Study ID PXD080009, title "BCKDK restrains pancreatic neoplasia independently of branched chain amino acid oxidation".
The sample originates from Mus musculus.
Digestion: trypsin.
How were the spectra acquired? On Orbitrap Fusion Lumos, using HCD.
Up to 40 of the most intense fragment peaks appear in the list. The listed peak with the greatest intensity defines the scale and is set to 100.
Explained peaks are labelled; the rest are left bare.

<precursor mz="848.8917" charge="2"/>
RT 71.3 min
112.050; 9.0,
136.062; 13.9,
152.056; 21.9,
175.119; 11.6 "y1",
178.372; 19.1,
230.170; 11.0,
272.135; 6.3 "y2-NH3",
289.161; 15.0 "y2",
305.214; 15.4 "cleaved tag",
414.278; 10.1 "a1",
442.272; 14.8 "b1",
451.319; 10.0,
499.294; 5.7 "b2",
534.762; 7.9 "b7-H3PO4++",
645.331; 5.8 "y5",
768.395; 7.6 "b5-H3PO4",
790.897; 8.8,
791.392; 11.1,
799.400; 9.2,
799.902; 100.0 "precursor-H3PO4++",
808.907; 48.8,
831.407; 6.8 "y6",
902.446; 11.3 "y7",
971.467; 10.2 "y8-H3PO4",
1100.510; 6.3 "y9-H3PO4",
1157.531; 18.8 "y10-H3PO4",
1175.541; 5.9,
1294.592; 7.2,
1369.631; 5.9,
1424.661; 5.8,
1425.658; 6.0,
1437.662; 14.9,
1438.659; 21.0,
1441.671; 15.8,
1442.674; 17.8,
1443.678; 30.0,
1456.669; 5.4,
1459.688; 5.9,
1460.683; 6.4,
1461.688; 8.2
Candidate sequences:
  [+304.2071]-HGES[+79.9663]AWNLENR (0.99)
Explained intensity: 44%
Bonds covered: 7 of 10
Protein: Phosphoglycerate mutase 1 (Pgam1, Q9DBJ1)
Protein's organism: Mus musculus
Neutral mass: 1695.769 Da
Order not fixed by the main ion series: E3-S4, N7-E9